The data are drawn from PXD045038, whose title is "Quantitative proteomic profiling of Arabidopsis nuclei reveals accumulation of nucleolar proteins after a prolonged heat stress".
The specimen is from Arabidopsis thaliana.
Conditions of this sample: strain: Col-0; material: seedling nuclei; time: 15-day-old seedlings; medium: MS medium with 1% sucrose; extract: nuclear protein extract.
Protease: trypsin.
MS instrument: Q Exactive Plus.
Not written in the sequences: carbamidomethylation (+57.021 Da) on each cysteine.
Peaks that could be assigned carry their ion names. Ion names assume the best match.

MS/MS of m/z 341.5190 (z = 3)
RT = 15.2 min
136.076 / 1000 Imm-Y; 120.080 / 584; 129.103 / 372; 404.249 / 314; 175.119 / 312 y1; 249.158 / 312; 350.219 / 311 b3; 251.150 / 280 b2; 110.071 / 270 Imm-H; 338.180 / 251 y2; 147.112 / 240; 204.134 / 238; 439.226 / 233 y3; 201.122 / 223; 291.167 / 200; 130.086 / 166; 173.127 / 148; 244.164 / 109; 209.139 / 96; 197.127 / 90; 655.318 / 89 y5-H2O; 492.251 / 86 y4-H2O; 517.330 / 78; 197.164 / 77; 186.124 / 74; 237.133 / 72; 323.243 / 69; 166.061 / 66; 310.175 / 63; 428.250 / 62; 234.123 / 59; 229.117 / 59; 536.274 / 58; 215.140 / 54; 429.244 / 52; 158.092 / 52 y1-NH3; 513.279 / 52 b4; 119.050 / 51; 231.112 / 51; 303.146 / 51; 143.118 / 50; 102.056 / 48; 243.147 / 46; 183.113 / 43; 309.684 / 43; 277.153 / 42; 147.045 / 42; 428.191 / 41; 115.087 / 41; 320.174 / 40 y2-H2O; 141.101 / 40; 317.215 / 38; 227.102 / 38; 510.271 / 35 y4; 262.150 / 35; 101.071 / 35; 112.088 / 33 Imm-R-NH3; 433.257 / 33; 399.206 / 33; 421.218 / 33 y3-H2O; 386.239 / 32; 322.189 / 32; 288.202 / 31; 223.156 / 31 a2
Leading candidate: LHVYATYR [99%]
Mods: none | Formula: C48H71N13O12 | Theoretical neutral mass: 1021.5345 Da | Error: +0.6 ppm | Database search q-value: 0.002 | Residues the ladder does not order: L1-H2